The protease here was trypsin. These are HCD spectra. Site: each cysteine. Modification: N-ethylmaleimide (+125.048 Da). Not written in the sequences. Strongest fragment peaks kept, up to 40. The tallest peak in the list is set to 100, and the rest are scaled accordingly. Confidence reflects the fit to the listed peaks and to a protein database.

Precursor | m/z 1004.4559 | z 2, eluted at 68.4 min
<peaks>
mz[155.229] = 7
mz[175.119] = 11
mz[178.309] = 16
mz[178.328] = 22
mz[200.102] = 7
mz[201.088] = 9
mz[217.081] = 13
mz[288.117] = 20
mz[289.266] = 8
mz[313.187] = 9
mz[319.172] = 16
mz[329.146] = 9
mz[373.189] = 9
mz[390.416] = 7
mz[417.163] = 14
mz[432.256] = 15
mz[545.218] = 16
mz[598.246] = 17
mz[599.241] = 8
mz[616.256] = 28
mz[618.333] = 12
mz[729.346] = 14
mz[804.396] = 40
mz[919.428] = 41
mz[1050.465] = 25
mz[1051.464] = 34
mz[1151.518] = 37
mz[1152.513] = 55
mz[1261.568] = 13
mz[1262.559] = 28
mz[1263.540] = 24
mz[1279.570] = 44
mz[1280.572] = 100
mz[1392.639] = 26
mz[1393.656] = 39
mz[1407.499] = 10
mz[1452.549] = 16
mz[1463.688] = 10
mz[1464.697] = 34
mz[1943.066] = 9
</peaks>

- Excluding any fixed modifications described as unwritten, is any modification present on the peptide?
  Yes, record deamidation on N11.

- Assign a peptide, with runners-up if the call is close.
  TDAEQAIQTMN[+0.9840]GEWLGSR (0.99)

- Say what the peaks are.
  175.12 y1, 319.17 y3, 432.26 y4, 618.33 y5, 804.40 y7, 919.43 y8, 1050.47 y9, 1151.52 y10, 1279.57 y11, 1392.64 y12, 1463.69 y13, 217.08 b2, 288.12 b3, 417.16 b4, 545.22 b5, 616.26 b6, 729.35 b7, 1261.57 y11-H2O, 1262.56 y11-NH3, 598.25 b6-H2O, 200.10 int. QA, 201.09 int. AE, 313.19 int. QAI, 329.15 int. AEQ